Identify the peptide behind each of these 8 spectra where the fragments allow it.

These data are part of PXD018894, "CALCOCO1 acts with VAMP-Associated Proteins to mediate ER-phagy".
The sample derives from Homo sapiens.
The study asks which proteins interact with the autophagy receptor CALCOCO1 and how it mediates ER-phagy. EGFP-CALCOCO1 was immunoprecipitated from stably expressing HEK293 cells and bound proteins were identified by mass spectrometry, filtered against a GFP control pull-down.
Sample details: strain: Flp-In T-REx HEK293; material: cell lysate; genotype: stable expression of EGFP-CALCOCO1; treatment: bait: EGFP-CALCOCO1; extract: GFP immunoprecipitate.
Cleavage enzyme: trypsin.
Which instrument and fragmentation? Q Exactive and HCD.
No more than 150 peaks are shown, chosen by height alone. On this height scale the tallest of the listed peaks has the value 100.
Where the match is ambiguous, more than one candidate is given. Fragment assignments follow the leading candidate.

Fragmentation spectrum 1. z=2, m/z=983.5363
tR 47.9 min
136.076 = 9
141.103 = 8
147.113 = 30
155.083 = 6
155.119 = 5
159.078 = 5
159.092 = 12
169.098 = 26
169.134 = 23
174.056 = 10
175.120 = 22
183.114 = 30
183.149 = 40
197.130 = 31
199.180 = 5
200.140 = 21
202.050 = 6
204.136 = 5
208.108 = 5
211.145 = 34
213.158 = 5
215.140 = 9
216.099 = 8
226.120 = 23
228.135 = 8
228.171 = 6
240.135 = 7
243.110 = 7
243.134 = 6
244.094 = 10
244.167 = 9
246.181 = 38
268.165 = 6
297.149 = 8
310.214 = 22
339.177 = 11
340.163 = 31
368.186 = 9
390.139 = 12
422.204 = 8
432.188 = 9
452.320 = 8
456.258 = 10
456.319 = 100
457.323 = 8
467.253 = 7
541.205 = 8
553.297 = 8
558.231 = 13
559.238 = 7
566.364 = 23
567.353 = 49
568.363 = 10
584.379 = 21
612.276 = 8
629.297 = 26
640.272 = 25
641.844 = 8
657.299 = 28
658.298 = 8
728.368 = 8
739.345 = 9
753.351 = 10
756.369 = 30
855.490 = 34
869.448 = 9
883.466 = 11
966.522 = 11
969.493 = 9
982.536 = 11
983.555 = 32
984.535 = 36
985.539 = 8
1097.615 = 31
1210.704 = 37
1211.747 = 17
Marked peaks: 147.113 y1; 246.181 y2; 456.319 y4; 584.379 y5; 855.490 y8; 1097.615 y10; 1210.704 y11; 197.130 b2; 268.165 b3; 657.299 b6; 756.369 b7; 869.448 b8; 228.171 y2-18; 567.353 y5-17; 966.522 y9-18; 422.204 b5-17; 640.272 b6-17; 739.345 b7-17; 169.134 a2; 728.368 a7; 141.103 internal PA-28; 169.098 internal PA; 183.149 internal PI-28; 211.145 internal PI; 213.158 internal VL; 215.140 internal IE-28; 216.099 internal DQ-28; 226.120 internal QP; 243.110 internal AGN; 243.134 internal IE; 244.094 internal DQ; 310.214 internal PIV; 340.163 internal PAGN; 390.139 internal GNW(diox); 432.188 internal NW(diox)V; 558.231 internal PAGNW(diox); 159.092 imm(W); 457.323 y4 13C; 559.238 internal PAGNW(diox) 13C; 658.298 b6 13C
Candidate: VPAGNW(diox)VLIEGVDQPIVK
Certainty: 90%

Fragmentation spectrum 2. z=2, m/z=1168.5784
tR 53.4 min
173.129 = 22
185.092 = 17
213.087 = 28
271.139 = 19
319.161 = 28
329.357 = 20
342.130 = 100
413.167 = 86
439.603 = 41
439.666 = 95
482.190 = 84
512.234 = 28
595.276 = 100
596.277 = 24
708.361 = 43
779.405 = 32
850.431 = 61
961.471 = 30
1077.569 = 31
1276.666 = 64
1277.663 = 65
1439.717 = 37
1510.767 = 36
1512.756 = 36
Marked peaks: 319.161 y3; 482.190 y4; 595.276 y5; 708.361 y6; 779.405 y7; 850.431 y8; 1077.569 y10; 1276.666 y13; 1439.717 y14; 1510.767 y15; 961.471 y9-17; 173.129 a2; 185.092 internal PD-28; 213.087 internal PD; 271.139 internal QAA; 342.130 internal PDE; 413.167 internal PDEA; 512.234 internal PDEAV; 596.277 y5 13C; 1277.663 y13 13C
Candidate: SINPDEAVAYGAAVQAAILM(diox)GDK
Certainty: 40%
Next best: something unlisted (60%)

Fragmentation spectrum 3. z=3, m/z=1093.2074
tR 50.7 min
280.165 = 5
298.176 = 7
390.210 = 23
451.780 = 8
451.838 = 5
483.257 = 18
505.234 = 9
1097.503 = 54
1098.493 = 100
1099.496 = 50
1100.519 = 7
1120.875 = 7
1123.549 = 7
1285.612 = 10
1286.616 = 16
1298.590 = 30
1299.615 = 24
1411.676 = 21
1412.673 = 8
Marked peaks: 390.210 y3; 505.234 y4; 1098.493 y9; 1298.590 y11; 1411.676 y12; 1285.612 b11; 280.165 internal PVT-18; 298.176 internal PVT; 483.257 internal PVTNA; 1099.496 y9 13C; 1412.673 y12 13C
Candidate: M(ox)KEIAEAYLGYPVTNAVITVPAYFN(deam)DSQR
Certainty: 55%
Next best: something unlisted (45%)

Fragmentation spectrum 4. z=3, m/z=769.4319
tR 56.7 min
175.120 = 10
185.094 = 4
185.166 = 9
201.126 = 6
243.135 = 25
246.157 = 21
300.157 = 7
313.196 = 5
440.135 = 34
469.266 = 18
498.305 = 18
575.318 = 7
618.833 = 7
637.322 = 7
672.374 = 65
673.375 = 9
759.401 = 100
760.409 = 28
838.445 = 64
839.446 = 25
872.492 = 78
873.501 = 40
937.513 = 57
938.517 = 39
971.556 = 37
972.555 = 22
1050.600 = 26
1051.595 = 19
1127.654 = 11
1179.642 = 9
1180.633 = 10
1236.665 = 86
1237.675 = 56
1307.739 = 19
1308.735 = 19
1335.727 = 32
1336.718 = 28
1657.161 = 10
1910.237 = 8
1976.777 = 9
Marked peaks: 175.120 y1; 246.157 y2; 575.318 y5; 672.374 y6; 759.401 y7; 872.492 y8; 971.556 y9; 1127.654 y11; 498.305 b4; 838.445 b7; 937.513 b8; 469.266 b8^2; 1050.600 b9; 1179.642 b10; 1236.665 b11; 618.833 b11^2; 1335.727 b12; 1307.739 a12; 185.094 internal SP; 201.126 internal LS; 243.135 internal LE; 300.157 internal LEG; 673.375 y6 13C; 760.409 y7 13C; 839.446 b7 13C; 873.501 y8 13C; 938.517 b8 13C; 972.555 y9 13C; 1051.595 b9 13C; 1237.675 b11 13C; 1308.735 a12 13C
Candidate: (fo)-LLSRPQDVLEGVVLSPSLEAR
Certainty: 50%
Next best: LLS(fo)RPQDVLEGVVLSPSLEAR (35%); something unlisted (15%)
The peaks do not settle the modification site.

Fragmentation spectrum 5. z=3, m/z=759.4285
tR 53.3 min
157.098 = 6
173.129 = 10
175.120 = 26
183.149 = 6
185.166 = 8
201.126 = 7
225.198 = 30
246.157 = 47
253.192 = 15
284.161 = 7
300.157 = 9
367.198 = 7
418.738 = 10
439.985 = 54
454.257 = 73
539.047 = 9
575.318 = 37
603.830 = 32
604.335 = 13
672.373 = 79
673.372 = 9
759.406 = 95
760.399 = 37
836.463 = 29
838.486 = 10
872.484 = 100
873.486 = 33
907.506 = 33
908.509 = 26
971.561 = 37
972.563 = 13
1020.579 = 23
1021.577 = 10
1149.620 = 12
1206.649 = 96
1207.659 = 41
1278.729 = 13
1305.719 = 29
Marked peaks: 175.120 y1; 246.157 y2; 575.318 y5; 672.373 y6; 872.484 y8; 971.561 y9; 253.192 b2; 836.463 b7; 418.738 b7^2; 907.506 b8; 454.257 b8^2; 1020.579 b9; 1149.620 b10; 1206.649 b11; 603.830 b11^2; 1305.719 b12; 225.198 a2; 157.098 internal GV; 173.129 internal LS-28; 201.126 internal LS; 300.157 internal DAL; 604.335 b11^2 13C; 673.372 y6 13C; 873.486 y8 13C; 908.509 b8 13C; 972.563 y9 13C; 1021.577 b9 13C; 1207.659 b11 13C
Candidate: (+26)-LLSRPQDALEGVVLSPSLEAR
Certainty: 85%
Next best: something unlisted (15%)

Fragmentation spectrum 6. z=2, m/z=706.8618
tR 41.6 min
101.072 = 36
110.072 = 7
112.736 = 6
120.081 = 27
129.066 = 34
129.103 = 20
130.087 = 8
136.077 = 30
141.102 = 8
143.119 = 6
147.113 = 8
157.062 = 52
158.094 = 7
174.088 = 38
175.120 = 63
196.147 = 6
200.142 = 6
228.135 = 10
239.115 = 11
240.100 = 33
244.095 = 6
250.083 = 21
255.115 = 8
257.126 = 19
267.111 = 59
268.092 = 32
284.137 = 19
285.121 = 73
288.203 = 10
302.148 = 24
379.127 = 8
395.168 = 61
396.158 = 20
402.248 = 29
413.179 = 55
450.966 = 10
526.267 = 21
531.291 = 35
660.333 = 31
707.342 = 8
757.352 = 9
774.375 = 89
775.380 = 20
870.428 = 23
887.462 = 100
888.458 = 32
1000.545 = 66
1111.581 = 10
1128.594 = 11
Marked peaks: 175.120 y1; 288.203 y2; 402.248 y3; 531.291 y4; 660.333 y5; 774.375 y6; 887.462 y7; 1000.545 y8; 1128.594 y9; 157.062 b1; 285.121 b2; 413.179 b3; 526.267 b4; 158.094 y1-17; 757.352 y6-17; 870.428 y7-17; 1111.581 y9-17; 267.111 b2-18; 268.092 b2-17; 395.168 b3-18; 396.158 b3-17; 129.066 a1; 257.126 a2; 200.142 internal LN-28; 228.135 internal LN; 244.095 internal NE; 101.072 imm(Q); 775.380 y6 13C; 888.458 y7 13C
Candidate: (fo)-QQQLLNEENLR
Certainty: 90%

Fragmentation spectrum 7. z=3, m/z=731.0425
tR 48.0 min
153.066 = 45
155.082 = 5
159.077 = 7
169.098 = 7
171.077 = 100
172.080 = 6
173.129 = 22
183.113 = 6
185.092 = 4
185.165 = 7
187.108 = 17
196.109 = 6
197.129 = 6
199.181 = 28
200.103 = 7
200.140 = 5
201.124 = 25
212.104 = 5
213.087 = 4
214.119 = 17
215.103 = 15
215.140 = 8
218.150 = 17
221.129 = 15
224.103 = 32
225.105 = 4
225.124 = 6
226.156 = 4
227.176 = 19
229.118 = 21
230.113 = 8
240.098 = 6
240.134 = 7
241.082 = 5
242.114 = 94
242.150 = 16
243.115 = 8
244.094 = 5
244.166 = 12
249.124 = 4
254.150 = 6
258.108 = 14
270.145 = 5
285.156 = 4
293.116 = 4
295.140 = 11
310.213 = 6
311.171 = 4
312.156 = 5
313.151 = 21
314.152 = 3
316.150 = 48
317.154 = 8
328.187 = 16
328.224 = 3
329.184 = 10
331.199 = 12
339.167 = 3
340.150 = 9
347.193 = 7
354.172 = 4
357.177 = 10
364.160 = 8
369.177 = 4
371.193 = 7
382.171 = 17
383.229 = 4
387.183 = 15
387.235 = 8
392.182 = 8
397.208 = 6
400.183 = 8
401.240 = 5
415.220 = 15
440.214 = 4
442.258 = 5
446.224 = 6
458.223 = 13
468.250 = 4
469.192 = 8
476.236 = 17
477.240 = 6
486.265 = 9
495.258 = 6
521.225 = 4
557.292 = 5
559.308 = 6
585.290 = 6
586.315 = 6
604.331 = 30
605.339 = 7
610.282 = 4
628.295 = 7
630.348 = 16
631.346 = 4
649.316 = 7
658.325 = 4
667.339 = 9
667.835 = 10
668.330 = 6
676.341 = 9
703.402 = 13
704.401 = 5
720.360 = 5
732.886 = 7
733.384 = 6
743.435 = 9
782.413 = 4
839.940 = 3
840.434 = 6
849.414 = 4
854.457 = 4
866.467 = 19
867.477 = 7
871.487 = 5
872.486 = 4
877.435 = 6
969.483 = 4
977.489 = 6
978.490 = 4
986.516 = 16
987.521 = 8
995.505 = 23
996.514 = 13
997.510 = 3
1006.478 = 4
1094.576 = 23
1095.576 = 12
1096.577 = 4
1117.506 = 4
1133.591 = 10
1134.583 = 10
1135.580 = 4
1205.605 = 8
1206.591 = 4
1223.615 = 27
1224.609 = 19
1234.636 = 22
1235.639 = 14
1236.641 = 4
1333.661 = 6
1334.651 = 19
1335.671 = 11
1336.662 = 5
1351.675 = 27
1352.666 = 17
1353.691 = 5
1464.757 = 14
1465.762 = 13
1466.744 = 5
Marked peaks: 218.150 y2; 347.193 y3; 476.236 y4; 604.331 y5; 703.402 y6; 866.467 y7; 995.505 y8; 1094.576 y9; 1223.615 y10; 1351.675 y11; 676.341 y11^2; 1464.757 y12; 732.886 y12^2; 782.413 y13^2; 171.077 b2; 242.114 b3; 313.151 b4; 400.183 b5; 628.295 b7; 200.140 y2-18; 201.124 y2-17; 329.184 y3-18; 458.223 y4-18; 586.315 y5-18; 977.489 y8-18; 1205.605 y10-18; 1206.591 y10-17; 1333.661 y11-18; 1334.651 y11-17; 667.339 y11-18^2; 667.835 y11-17^2; 153.066 b2-18; 224.103 b3-18; 295.140 b4-18; 382.171 b5-18; 495.258 b6-18; 610.282 b7-18; 214.119 a3; 285.156 a4; 159.077 internal AS; 187.108 internal DV-28; 200.103 internal GAA; 212.104 internal AAS-18; 215.103 internal DV; 229.118 internal LD; 230.113 internal AAS; 240.098 internal QE-18; 242.150 internal IQ; 258.108 internal QE; 293.116 internal EY; 316.150 internal SLD; 328.187 internal LDV; 339.167 internal QEV-18; 357.177 internal QEV; 371.193 internal IQE; 392.182 internal VEY; 415.220 internal SLDV; 521.225 internal EVEY; 172.080 b2 13C; 225.105 b3-18 13C; 243.115 b3 13C; 314.152 b4 13C; 317.154 internal SLD 13C; 477.240 y4 13C; 605.339 y5 13C; 704.401 y6 13C; 733.384 y12^2 13C; 867.477 y7 13C; 978.490 y8-18 13C; 996.514 y8 13C; 997.510 y8 13C2; 1095.576 y9 13C; 1096.577 y9 13C2; 1224.609 y10 13C; 1465.762 y12 13C
Candidate: (ac)-AGAASLDVIQEVEYVKEEAK
Certainty: 90%

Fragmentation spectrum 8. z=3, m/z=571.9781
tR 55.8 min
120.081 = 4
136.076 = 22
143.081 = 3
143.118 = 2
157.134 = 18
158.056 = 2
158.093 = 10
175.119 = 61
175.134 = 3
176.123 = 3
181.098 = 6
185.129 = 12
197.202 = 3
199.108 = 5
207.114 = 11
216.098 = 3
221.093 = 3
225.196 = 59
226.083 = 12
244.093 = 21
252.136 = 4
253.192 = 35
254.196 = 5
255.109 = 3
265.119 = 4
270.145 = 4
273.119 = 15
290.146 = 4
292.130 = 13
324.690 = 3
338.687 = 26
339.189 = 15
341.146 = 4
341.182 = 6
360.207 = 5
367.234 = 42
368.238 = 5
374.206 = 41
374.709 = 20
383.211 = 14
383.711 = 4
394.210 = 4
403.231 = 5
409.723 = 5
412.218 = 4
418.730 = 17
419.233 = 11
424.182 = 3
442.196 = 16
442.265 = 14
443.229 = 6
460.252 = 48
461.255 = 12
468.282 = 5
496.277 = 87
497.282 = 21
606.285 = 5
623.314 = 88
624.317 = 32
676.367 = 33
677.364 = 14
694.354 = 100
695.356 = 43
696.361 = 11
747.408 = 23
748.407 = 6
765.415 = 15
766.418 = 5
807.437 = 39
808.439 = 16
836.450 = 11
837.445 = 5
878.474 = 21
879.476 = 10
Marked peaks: 175.119 y1; 290.146 y2; 403.231 y3; 460.252 y4; 623.314 y5; 694.354 y6; 807.437 y7; 878.474 y8; 253.192 b2; 367.234 b3; 496.277 b4; 765.415 b7; 836.450 b8; 158.093 y1-17; 273.119 y2-17; 443.229 y4-17; 606.285 y5-17; 676.367 b6-18; 747.408 b7-18; 225.196 a2; 468.282 a4; 143.081 internal AA; 157.134 internal AI-28; 181.098 internal PT-18; 185.129 internal AI; 199.108 internal PT; 216.098 internal NE-28; 221.093 internal YG; 226.083 internal NE-18; 244.093 internal NE; 252.136 internal PTA-18; 270.145 internal PTA; 292.130 internal AYG; 341.146 internal NEP; 341.182 internal PTAA; 412.218 internal PTAAA; 419.233 internal AIAY; 442.196 internal NEPT; 136.076 imm(Y); 176.123 y1 13C; 254.196 b2 13C; 368.238 b3 13C; 461.255 y4 13C; 497.282 b4 13C; 624.317 y5 13C; 695.356 y6 13C; 696.361 y6 13C2; 748.407 b7-18 13C; 766.418 b7 13C; 808.439 y7 13C; 879.476 y8 13C
Candidate: (+26)-IINEPTAAAIAYGLDR
Certainty: 90%